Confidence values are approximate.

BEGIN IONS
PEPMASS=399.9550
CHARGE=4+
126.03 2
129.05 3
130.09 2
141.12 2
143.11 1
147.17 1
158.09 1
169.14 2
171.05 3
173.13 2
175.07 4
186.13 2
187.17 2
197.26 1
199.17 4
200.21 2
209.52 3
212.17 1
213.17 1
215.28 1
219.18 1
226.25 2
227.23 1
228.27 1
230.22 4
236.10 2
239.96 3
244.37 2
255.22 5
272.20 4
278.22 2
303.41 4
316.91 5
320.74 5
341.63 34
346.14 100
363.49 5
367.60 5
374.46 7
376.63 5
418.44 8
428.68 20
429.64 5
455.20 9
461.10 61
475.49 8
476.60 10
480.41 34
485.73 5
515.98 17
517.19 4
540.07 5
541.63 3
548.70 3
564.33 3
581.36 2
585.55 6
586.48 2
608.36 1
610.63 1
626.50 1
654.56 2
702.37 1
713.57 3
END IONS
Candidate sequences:
#1 SRSPGSPVGEGTGSPPK, probability 0.90
Modifications: none; Theoretical neutral mass: 1595.7903 Da; Error: +0.3 ppm; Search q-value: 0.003; Protein match: Alpha-adducin (ADD1, P35611); Position in protein: 353-369; Species: Homo sapiens; Residues whose order the peaks leave open: S1-S14, P15-K17
Peaks accounted for: 341.63 -> y3 | 428.68 -> y4 or b4

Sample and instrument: This one is from Homo sapiens. BioID proximity biotinylation was used to map the in-cell neighbours of the invadopodia protein Tks5 in MDA-MB-231 breast cancer cells seeded on gelatin. Biotinylated proteins captured from cells expressing full-length Tks5-BirA*, PX-domain-deleted Tks5-BirA* (short form, not localized to invadopodia) or BirA* alone were compared by label-free quantification, with biological duplicates each injected three times. Sample details: strain: MDA-MB-231; material: cells; extract: avidin pulldown of biotinylated proteins. Protease used: trypsin. Mass spectrometer: LTQ Orbitrap Velos. Low-resolution MS/MS; allow 0.5 m/z on fragment masses.